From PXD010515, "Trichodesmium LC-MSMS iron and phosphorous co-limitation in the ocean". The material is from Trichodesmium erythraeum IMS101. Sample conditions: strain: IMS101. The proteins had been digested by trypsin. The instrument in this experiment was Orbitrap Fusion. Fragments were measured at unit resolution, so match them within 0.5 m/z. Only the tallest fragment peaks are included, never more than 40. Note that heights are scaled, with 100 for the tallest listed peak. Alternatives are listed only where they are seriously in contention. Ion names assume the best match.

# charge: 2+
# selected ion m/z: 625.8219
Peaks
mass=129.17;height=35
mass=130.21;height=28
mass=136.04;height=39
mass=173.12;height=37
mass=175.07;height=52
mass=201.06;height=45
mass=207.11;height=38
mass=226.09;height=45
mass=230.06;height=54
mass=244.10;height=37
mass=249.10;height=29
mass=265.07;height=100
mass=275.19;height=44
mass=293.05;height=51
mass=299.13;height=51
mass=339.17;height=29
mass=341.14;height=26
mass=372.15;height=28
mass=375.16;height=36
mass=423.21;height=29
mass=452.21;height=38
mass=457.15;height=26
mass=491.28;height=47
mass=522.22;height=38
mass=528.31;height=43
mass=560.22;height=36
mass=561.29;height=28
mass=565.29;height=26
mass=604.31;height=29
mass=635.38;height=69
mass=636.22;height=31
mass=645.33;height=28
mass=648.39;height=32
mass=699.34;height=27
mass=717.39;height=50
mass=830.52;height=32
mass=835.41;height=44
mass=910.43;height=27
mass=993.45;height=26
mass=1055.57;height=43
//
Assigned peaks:
mz,ion
129.17,y1-H2O
230.06,b2
299.13,b3-H2O
375.16,y4
522.22,y5
635.38,y6
636.22,y6 isotope
835.41,y8
Best match: NDSVTVLFGNGK
Posterior probability: 90%
PTMs: none | Elemental formula: C54H87N15O19 | Mass error: -0.8 ppm | Cleavages seen: 5 of 11 | Protein: Na-Ca exchanger/integrin-beta4 (Tery_0666, Q118G9) | Protein positions: 287-298 | Species: Trichodesmium erythraeum | Precursor neutral mass: 1249.629 Da | Order not fixed by the main ion series: N1-D2, S3-V4, T5-V6, G9-K12